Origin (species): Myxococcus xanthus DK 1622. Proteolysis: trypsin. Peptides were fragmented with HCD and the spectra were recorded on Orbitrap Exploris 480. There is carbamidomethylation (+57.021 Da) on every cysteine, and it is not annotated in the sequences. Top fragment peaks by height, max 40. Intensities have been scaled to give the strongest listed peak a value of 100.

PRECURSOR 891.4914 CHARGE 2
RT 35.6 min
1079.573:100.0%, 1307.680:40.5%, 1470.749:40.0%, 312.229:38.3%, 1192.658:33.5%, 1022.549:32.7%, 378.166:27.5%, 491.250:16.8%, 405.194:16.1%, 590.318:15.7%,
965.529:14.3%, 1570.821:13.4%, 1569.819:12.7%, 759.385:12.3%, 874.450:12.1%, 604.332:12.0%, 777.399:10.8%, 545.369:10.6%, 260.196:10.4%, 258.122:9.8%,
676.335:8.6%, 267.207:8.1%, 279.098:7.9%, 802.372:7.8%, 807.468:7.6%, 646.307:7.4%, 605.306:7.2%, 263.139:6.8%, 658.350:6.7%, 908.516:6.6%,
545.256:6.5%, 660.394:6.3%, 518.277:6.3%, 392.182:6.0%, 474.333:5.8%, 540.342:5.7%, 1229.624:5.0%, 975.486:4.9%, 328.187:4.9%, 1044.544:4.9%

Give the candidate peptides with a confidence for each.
{"VLVYDLGGGTFDATILK": "99%"}

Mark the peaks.
| m/z | ion |
|---|---|
| 260.20 | y2 |
| 474.33 | y4 |
| 545.37 | y5 |
| 660.39 | y6 |
| 807.47 | y7 |
| 908.52 | y8 |
| 965.53 | y9 |
| 1022.55 | y10 |
| 1079.57 | y11 |
| 1192.66 | y12 |
| 1307.68 | y13 |
| 1470.75 | y14 |
| 1569.82 | y15 |
| 312.23 | b3 |
| 590.32 | b5 |
| 263.14 | internal-VY |
| 279.10 | internal-YD |
| 378.17 | internal-VYD |
| 392.18 | internal-YDL |
| 491.25 | internal-LVYD |
| 1570.82 | y15 isotope |